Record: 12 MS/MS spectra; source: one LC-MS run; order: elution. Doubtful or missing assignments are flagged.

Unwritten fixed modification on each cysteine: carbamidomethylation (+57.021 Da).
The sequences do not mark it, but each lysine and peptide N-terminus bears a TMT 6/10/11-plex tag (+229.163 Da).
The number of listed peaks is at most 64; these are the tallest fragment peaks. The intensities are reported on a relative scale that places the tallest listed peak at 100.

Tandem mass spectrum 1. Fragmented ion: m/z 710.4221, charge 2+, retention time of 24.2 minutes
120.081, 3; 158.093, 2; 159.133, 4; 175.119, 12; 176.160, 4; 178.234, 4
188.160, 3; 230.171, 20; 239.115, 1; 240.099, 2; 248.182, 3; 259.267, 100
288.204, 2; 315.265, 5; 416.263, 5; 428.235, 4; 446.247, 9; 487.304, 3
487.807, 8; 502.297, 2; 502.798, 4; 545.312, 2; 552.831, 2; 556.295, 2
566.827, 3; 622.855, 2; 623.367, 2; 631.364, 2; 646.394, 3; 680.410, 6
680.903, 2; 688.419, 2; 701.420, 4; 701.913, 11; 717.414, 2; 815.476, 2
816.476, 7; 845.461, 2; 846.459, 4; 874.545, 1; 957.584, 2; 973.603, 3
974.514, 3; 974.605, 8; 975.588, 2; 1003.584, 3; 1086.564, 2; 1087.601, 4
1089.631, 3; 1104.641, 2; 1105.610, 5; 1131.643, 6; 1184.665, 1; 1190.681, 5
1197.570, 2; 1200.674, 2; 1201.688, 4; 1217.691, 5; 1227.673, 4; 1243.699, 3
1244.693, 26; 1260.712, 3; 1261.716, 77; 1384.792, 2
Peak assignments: 230.17 cleaved tag, 175.12 y1+, 446.25 b2+, 487.81 y6++ isotope, 974.61 y6+ isotope, 1131.64 b6+, 416.26 y3+, 428.24 b2-H2O+, 502.80 b5++ isotope, 973.60 y6+, 487.30 y6++, 1003.58 b5+, 502.30 b5++, 975.59 a5+, 288.20 y2+, 158.09 y1-NH3+, 874.55 b4+
Peptide: TDKAEQLR with an M+1 precursor
Certainty: likely
Measured neutral mass: 1418.830 Da (M+1 peak)

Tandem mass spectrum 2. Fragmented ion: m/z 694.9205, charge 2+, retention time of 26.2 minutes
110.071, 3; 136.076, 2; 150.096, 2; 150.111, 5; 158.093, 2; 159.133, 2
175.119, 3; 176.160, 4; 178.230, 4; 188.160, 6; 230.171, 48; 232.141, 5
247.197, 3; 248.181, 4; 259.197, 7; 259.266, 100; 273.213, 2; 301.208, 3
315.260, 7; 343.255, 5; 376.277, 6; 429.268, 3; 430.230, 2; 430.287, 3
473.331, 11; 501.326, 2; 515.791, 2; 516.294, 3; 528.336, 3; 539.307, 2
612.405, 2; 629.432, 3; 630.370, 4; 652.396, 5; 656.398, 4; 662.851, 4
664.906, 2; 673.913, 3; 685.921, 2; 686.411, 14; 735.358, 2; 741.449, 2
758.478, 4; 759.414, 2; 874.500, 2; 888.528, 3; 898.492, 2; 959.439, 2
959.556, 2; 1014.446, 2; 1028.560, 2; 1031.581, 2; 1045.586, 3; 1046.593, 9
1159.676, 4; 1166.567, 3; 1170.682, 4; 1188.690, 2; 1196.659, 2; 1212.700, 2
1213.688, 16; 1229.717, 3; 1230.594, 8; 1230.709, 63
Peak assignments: 230.17 cleaved tag, 473.33 y2+, 1046.59 y7+ isotope, 315.26 a1+, 376.28 y1+, 343.26 b1+, 758.48 y4+, 630.37 b4+, 629.43 y3+, 430.29 b2+, 1045.59 y7+, 612.41 y3-NH3+, 759.41 b5+, 741.45 y4-NH3+, 1028.56 y7-NH3+, 898.49 b6-NH3+, 501.33 b3+
Peptide: LSAEERPK with an M+1 precursor
Certainty: probable
Bond coverage: 7 of 7; Taxon: Bacillus subtilis; Measured neutral mass: 1387.826 Da (M+1 peak); Order taken from the database: none

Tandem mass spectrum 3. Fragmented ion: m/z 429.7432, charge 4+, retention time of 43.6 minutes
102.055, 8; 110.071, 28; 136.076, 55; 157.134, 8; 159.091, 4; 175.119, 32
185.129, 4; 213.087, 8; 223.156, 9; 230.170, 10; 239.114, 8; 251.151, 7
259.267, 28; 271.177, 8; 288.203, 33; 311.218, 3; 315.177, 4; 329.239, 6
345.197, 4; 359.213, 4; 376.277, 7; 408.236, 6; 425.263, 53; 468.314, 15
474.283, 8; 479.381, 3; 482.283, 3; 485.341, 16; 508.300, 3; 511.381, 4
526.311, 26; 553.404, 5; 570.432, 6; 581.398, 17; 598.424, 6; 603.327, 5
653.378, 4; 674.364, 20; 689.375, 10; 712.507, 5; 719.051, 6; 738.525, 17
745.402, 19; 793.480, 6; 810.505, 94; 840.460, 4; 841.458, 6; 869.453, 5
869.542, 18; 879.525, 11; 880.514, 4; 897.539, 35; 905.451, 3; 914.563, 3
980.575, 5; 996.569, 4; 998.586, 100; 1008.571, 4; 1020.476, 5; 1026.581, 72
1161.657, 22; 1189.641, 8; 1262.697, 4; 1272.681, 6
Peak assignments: 998.59 a7+, 810.51 b5+, 1026.58 b7+, 136.08 imm(Y), 425.26 y3+, 897.54 b6+, 288.20 y2+, 175.12 y1+, 110.07 imm(H), 526.31 y4+, 1161.66 a8+, 869.54 a6+, 581.40 b3-NH3+, 485.34 b2+, 468.31 b2-NH3+, 879.53 b6-H2O+, 230.17 cleaved tag, 689.38 y5+, 223.16 int. HI-CO, 271.18 y2-NH3+, 1189.64 b8+, 213.09 int. PD, 102.06 imm(E), 239.11 int. TH, 251.15 int. HI, 793.48 b5-NH3+, 408.24 y3-NH3+, 570.43 a3+, 1272.68 b9-H2O+, 598.42 b3+, 329.24 b1+, 1020.48 y8+, 1008.57 b7-H2O+, 880.51 b6-NH3+, 508.30 y4-H2O+, 905.45 y7+
Peptide: VRIPDSEYTHIR with an M+1 precursor
Certainty: confident
Bond coverage: 11 of 11; Taxon: Bacillus subtilis; Measured neutral mass: 1714.944 Da (M+1 peak); Order taken from the database: none

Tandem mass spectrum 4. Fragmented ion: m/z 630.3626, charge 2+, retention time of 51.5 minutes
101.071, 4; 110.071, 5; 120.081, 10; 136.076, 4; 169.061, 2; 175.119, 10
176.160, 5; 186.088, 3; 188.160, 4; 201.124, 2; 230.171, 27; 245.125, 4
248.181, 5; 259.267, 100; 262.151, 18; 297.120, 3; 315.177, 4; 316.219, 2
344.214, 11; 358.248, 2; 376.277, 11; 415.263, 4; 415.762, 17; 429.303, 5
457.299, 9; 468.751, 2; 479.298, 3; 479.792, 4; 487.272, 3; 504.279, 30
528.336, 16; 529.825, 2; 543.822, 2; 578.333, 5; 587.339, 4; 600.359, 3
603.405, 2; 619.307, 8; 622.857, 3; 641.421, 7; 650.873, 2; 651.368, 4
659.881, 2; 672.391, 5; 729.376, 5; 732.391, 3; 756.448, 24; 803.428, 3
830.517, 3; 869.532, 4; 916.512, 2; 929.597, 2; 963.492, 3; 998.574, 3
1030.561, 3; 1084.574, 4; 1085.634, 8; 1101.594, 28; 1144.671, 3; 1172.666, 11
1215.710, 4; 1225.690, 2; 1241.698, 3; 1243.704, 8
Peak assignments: 504.28 y4+, 230.17 cleaved tag, 756.45 b5+, 262.15 y2+, 528.34 b3+, 344.21 b1+, 175.12 y1+, 457.30 b2+, 619.31 y5+, 641.42 b4+, 429.30 a2+, 245.13 y2-NH3+, 869.53 b6+, 998.57 b7+, 732.39 y6+, 803.43 y7+, 916.51 y8+, 316.22 a1+
Peptide: NLALN[Deamidated]IESR
Certainty: confident
Bond coverage: 8 of 8; Taxon: Bacillus subtilis; Measured neutral mass: 1258.711 Da; Order taken from the database: none

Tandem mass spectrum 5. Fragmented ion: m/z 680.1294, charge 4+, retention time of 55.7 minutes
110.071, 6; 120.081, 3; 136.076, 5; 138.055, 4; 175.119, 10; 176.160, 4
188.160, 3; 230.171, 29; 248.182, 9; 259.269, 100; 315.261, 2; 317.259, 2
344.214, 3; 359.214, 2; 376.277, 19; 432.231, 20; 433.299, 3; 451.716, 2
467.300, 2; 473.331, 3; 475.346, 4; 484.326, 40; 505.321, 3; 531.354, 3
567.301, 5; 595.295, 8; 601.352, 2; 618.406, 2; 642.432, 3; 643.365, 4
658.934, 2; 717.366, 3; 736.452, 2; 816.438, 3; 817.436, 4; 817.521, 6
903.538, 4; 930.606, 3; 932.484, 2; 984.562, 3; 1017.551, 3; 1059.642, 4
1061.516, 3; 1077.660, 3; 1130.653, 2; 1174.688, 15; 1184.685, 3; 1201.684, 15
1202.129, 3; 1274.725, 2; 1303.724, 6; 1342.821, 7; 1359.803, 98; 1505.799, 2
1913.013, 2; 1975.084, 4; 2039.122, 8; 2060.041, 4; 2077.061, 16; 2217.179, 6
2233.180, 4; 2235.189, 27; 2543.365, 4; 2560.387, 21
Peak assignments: 484.33 y4+, 230.17 cleaved tag, 175.12 y1+, 2217.18 b12-NH3+, 817.52 b3+, 817.44 b9++, 643.37 b7-NH3++, 1059.64 b5+, 930.61 b4+, 467.30 y4-NH3+
Peptide: TKEIENEW[Oxidation]EQKDPLVR
Certainty: unlikely
Measured neutral mass: 2716.488 Da

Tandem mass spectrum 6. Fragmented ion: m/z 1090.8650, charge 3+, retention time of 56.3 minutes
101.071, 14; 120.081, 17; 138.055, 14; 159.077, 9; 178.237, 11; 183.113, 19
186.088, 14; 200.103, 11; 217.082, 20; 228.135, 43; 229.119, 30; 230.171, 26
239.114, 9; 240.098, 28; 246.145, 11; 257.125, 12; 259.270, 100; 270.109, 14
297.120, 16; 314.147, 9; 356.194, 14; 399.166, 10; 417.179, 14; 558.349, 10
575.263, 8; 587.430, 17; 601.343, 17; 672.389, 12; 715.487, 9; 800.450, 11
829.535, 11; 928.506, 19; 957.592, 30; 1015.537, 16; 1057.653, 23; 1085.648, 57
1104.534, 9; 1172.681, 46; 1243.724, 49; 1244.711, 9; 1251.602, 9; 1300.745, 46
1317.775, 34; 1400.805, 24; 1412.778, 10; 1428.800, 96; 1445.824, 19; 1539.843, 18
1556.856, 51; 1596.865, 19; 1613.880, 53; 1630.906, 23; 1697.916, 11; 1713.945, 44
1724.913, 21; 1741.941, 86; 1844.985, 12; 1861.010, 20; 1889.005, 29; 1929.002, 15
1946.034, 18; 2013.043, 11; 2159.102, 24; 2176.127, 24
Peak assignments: 1428.80 b9+, 1741.94 b12+, 1085.65 b5+, 1613.88 b11+, 1556.86 b10+, 1243.72 b7+, 1172.68 b6+, 1300.75 b8+, 1713.95 a12+, 228.14 y2-H2O+, 229.12 y2-NH3+, 957.59 b4+, 1889.01 b13+, 230.17 cleaved tag, 1400.81 a9+, 2159.10 b16-NH3+, 2176.13 b16+, 1057.65 a5+, 1724.91 b12-NH3+, 1861.01 a13+, 217.08 int. SE, 1596.87 b11-NH3+, 1539.84 b10-NH3+, 1946.03 b14+, 587.43 b1+, 120.08 imm(F), 1015.54 b15-NH3++, 1929.00 b14-NH3+, 356.19 y3-H2O+, 186.09 int. GQ, 101.07 imm(Q), 257.13 int. QQ, 829.54 b3+, 246.15 y2+, 200.10 int. AQ, 314.15 int. GQQ, 715.49 b2+, 159.08 int. SA
Peptide: KQNQQSAGQQGQFGTEFASETDAQQV
Certainty: confident
Bond coverage: 16 of 25; Taxon: Bacillus subtilis; Measured neutral mass: 3269.573 Da; Order taken from the database: T15-E16, F17-Q24, Q25-V26

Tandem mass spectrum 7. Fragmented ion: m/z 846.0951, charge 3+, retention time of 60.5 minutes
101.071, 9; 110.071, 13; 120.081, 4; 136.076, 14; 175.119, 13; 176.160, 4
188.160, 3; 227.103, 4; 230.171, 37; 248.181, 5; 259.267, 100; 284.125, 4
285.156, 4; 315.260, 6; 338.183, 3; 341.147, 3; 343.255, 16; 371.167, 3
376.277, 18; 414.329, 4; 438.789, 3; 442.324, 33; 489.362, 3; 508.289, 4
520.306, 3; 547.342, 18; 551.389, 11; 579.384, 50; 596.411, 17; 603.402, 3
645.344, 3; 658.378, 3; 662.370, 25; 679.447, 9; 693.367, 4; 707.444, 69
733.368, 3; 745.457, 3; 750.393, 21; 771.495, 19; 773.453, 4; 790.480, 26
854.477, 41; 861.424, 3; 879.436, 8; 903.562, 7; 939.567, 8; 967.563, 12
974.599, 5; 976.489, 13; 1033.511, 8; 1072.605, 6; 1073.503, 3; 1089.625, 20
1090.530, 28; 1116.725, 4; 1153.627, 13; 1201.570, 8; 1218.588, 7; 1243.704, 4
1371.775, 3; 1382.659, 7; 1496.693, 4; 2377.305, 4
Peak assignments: 707.44 b4+, 579.38 b3+, 854.48 b5+, 230.17 cleaved tag, 442.32 b2+, 1090.53 y11+, 790.48 b5-CH4SO+, 750.39 y7+, 1089.63 b8-CH4SO+, 343.26 b1+, 136.08 imm(Y), 1153.63 b8+, 110.07 imm(H), 175.12 y1+, 976.49 y9+, 967.56 b6+, 551.39 a3+, 679.45 a4+, 101.07 imm(Q), 879.44 y8+, 1201.57 y12-NH3+, 1033.51 y10+, 939.57 a6+, 903.56 b6-CH4SO+, 1218.59 y12+, 315.26 a1+, 974.60 b7-CH4SO+, 693.37 y6+, 227.10 int. PE, 414.33 a2+, 508.29 y4+, 284.13 int. GPE, 1496.69 y14+, 733.37 y7-NH3+, 861.42 y8-H2O+, 1073.50 y11-NH3+, 341.15 int. GGPE
Peptide: LVHQM[Oxidation]LADYQGGPEGGQGYLR with an M+2 precursor
Certainty: confident
Bond coverage: 17 of 20; Taxon: Bacillus subtilis; Measured neutral mass: 2535.263 Da (M+2 peak); Order taken from the database: G16-Q17, G18-L20

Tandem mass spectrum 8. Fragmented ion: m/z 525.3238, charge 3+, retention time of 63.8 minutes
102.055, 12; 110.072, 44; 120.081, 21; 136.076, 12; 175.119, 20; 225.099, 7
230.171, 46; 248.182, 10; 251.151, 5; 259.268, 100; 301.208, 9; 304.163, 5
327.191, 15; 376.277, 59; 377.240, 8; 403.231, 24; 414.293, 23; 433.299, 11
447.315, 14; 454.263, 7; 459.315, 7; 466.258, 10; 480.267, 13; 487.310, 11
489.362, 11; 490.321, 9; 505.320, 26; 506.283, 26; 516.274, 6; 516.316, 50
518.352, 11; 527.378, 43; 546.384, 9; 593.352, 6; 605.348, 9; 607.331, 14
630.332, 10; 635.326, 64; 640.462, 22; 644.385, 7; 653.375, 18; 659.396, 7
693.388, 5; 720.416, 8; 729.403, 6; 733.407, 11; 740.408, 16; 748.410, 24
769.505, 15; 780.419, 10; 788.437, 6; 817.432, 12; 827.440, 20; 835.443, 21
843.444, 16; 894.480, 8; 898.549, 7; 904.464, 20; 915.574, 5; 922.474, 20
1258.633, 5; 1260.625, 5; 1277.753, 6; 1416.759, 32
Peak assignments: 376.28 y1+, 230.17 cleaved tag, 843.44 b6+, 447.32 y2+, 102.06 imm(E), 518.35 y3+, 630.33 b4+, 729.40 b5+
Peptide: EVDGVNVLAAK with an M+1 precursor
Certainty: likely
Close rivals: ALERGVITEK (unlikely)
Another sequence also explains some of the peaks.
Measured neutral mass: 1572.950 Da (M+1 peak)

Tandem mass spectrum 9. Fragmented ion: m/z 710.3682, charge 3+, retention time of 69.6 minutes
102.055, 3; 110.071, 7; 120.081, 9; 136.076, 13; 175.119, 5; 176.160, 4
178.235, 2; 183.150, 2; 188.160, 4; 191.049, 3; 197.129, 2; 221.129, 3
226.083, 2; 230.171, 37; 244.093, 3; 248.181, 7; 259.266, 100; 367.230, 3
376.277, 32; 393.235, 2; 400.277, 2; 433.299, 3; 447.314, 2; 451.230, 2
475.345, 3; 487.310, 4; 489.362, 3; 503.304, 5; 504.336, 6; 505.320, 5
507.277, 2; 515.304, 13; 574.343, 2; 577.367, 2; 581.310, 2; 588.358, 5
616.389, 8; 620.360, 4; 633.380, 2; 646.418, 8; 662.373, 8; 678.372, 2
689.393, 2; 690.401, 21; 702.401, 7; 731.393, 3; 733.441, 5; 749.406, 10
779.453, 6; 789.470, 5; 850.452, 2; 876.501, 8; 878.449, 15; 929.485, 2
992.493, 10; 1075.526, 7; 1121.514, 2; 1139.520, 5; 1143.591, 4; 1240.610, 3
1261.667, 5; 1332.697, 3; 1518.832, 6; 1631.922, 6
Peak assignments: 230.17 cleaved tag, 376.28 y1+, 690.40 y4+, 878.45 b6+, 515.30 b3+, 992.49 b7+, 749.41 b5+, 120.08 imm(F), 662.37 b4+, 876.50 y6+, 1075.53 b8-CH4SO+, 504.34 y2+, 789.47 y5+, 1139.52 b8+, 487.31 a3+, 102.06 imm(E), 731.39 b5-H2O+, 1121.51 b8-H2O+, 633.38 y3+, 850.45 a6+, 400.28 b2+
Peptide: GLDFSENM[Oxidation]LSVGEQK with an M+1 precursor
Certainty: confident
Bond coverage: 13 of 14; Taxon: Bacillus subtilis; Measured neutral mass: 2128.083 Da (M+1 peak); Order taken from the database: G1-L2

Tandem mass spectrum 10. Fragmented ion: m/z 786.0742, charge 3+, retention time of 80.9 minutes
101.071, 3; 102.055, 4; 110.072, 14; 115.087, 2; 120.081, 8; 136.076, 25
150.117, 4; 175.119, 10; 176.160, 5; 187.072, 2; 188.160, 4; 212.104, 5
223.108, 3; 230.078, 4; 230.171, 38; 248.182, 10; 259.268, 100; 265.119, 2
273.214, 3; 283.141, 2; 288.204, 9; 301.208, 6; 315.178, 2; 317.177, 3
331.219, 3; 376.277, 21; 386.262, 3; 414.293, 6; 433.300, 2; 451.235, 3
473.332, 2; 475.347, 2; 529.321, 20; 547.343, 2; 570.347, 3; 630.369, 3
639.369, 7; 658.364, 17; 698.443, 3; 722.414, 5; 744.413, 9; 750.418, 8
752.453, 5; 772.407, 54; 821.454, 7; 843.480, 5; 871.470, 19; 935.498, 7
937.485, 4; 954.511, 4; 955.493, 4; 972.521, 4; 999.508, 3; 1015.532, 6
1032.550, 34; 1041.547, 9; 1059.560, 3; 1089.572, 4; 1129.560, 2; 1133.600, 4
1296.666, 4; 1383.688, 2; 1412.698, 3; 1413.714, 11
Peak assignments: 772.41 b5+, 230.17 cleaved tag, 1032.55 y9+, 136.08 imm(Y), 529.32 b3+, 871.47 b6+, 658.36 b4+, 175.12 y1+, 1041.55 b8-H2O+, 744.41 a5+, 288.20 y2+, 750.42 y6+, 935.50 y8+, 821.45 y7+, 301.21 b1+, 414.29 b2+, 1015.53 y9-NH3+, 212.10 int. PN, 843.48 a6+, 1296.67 y11+, 1133.60 y10+, 972.52 b7+, 954.51 b7-H2O+, 955.49 b7-NH3+, 102.06 imm(E), 273.21 a1+, 1059.56 b8+, 630.37 a4+, 265.12 int. YT, 283.14 int. PNA, 1383.69 y12+
Peptide: AIDENVTSYTPNAGYLELR with an M+1 precursor
Certainty: confident
Bond coverage: 15 of 18; Taxon: Bacillus subtilis; Measured neutral mass: 2355.201 Da (M+1 peak); Order taken from the database: G14-E17

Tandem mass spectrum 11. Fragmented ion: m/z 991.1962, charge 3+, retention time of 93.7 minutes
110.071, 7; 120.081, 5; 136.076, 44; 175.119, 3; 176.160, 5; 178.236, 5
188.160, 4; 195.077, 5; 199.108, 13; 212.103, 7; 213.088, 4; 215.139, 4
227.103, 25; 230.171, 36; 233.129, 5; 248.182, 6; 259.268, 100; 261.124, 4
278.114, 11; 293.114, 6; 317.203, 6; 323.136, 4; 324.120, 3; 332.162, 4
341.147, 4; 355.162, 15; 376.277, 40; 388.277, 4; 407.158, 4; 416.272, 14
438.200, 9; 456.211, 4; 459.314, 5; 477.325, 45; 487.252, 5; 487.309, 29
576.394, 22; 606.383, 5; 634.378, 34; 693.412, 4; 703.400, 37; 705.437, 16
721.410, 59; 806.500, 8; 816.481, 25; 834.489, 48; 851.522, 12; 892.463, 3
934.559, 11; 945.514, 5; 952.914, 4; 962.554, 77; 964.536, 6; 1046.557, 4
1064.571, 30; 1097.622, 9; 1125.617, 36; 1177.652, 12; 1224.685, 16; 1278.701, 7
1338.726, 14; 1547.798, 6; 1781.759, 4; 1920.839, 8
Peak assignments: 962.55 b7+, 721.41 b5+, 834.49 b6+, 477.33 y2+, 136.08 imm(Y), 376.28 y1+, 703.40 b5-H2O+, 1125.62 b8+, 230.17 cleaved tag, 634.38 b4+, 1064.57 y7+, 487.31 b3+, 816.48 b6-H2O+, 227.10 int. PE, 576.39 y3+, 705.44 y4+, 1224.69 b9+, 355.16 int. PEQ, 416.27 b2+, 1338.73 b10+, 199.11 int. PE-CO, 1177.65 y8+, 934.56 a7+, 1097.62 a8+, 806.50 a6+, 212.10 int. NP, 1278.70 y9+, 317.20 b1+, 1547.80 b12-NH3+, 120.08 imm(F), 606.38 a4+, 459.31 a3+, 341.15 int. NPE, 323.14 int. NPE-H2O, 693.41 a5+, 388.28 a2+, 215.14 int. TL, 456.21 int. PEQT, 1046.56 y7-H2O+
Peptide: SVAFSLQYVNPEQTLTEEEVTK with an M+1 precursor
Certainty: confident
Bond coverage: 17 of 21; Taxon: Bacillus subtilis; Measured neutral mass: 2970.567 Da (M+1 peak); Order taken from the database: P11-Q13, T16-E18

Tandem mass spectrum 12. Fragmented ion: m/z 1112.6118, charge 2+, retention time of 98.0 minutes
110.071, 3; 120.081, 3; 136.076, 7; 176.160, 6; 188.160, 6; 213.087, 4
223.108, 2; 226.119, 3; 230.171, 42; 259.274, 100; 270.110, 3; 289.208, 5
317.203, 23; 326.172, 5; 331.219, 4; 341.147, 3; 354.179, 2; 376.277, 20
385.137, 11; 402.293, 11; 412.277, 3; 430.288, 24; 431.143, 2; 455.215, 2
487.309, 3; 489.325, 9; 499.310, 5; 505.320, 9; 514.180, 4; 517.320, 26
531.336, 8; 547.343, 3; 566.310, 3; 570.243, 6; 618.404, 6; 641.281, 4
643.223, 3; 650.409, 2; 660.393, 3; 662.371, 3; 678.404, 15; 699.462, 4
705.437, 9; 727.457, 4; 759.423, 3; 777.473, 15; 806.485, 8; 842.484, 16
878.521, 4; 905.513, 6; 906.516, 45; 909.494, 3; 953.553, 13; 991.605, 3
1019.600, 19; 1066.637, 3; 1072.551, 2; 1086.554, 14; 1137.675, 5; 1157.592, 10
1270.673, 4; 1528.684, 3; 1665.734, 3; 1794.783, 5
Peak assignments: 230.17 cleaved tag, 517.32 b3+, 430.29 b2+, 317.20 b1+, 376.28 y1+, 842.48 b6+, 1086.55 b8+, 953.55 y6+, 402.29 a2+, 1157.59 b9+, 505.32 y2+, 705.44 y4+, 489.33 a3+, 806.49 y5+, 570.24 int. PLDED, 618.40 y3+, 289.21 a1+, 1137.68 y8+, 326.17 int. PLD, 499.31 b3-H2O+, 1270.67 b10+, 727.46 b5+, 699.46 a5+, 641.28 int. PLDEDA, 120.08 imm(F), 487.31 y2-H2O+, 412.28 b2-H2O+, 1066.64 y7+, 455.22 int. PLDE, 431.14 int. DEDA
Peptide: SLSPLDEDAIFTSLEK with an M+1 precursor
Certainty: confident
Bond coverage: 13 of 15; Taxon: Bacillus subtilis; Measured neutral mass: 2223.209 Da (M+1 peak); Order taken from the database: P4-L5, E7-D8

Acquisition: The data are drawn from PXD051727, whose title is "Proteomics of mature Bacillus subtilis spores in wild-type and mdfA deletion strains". Source species: Bacillus subtilis PY79. Experimental condition: strain: PY79; material: mature spores; extract: high pH reversed-phase peptide fraction; fraction: 3. Proteolysis was carried out with trypsin. Spectra were acquired on Orbitrap Fusion.